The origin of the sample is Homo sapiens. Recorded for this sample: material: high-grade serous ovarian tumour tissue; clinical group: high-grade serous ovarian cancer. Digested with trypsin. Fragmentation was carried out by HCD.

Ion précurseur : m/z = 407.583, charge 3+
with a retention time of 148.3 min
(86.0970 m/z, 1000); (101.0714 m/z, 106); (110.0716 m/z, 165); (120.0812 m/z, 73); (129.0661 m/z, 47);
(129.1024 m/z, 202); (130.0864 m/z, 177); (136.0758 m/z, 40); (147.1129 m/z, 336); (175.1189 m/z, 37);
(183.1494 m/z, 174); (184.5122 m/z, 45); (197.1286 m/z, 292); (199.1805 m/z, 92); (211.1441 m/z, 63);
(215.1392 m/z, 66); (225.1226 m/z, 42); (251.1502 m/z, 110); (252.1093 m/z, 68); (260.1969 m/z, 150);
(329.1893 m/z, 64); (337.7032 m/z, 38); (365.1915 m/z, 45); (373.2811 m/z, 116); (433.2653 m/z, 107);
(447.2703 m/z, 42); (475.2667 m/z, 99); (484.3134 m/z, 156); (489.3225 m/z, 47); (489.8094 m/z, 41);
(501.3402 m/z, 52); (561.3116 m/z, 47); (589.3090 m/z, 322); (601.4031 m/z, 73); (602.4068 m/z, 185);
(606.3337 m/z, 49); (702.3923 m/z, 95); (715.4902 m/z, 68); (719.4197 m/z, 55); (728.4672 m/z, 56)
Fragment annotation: immonium L/I at 86.10 | immonium Q at 101.07 | immonium H at 110.07 | y(1)-H2O at 129.10 | y(1)-NH3 at 130.09 | y(1) at 147.11 | a(2) at 215.14 | b(2)-H2O at 225.12 | internal LH at 251.15 | internal HN at 252.11 | y(2) at 260.20 | internal LHN at 365.19 | y(3) at 373.28 | y(7)(2+) at 433.27 | b(4)-H2O at 475.27 | y(4)-NH3 at 484.31 | y(8)(2+) at 489.81 | y(4) at 501.34 | b(5)-H2O at 589.31 | b(6)-H2O at 702.39 | y(6) at 728.47
Proposed peptides:
* ELLHNIQLLK (prob. 0.99)
Mods: none | Matched intensity: 70% | Backbone bonds with an ion: 7 of 9 | Protein match: Progesterone-induced-blocking factor 1 (PIBF1, Q8WXW3) | Protein positions: 55-64 | Precursor neutral mass: 1219.727 Da | Order not fixed by the main ion series: E1-L2, N5-I6